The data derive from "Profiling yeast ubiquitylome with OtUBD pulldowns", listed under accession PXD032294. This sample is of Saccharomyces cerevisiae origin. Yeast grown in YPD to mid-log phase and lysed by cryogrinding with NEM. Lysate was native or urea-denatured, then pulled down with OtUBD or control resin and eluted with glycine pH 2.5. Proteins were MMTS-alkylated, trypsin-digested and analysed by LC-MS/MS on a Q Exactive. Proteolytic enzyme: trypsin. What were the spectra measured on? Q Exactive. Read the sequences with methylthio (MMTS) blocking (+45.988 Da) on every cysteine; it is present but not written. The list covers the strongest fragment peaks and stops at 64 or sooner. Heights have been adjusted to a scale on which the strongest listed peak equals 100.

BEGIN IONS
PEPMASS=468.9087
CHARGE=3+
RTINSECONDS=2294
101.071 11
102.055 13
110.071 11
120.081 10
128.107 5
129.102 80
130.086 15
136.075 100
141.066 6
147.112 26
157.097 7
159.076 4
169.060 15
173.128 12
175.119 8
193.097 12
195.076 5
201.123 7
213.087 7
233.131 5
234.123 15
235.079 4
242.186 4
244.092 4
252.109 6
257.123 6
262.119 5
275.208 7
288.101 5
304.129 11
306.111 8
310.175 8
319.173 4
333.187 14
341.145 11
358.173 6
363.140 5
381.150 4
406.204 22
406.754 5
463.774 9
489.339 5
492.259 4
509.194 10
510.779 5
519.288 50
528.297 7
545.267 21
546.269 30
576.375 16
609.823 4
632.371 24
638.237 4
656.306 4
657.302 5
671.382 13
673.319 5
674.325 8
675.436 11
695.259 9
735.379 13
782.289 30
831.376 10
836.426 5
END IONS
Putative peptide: EGYENHVSTLKK
Confidence: 99%
PTMs: none
Formula: C61H97N17O21
Calculated monoisotopic mass: 1403.7045 Da
Error: -0.2 ppm
Explained intensity: 48%
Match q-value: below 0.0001
Taxon: Saccharomyces cerevisiae
Observed mass: 1403.704 Da
Stretches of unproven order: E1-G2, T9-L10
Assignments: 102.055 a_1; 110.071 immonium H; 129.102 y_1-18; 130.086 y_1-17; 136.075 immonium Y; 147.112 y_1; 159.076 a_2; 169.060 b_2-18; 275.208 y_2; 363.140 int ENH-18; 381.150 int ENH; 406.754 y_7^2; 463.774 y_8^2; 489.339 y_4; 519.288 y_9-18^2; 528.297 y_9^2; 576.375 y_5; 609.823 y_10^2; 675.436 y_6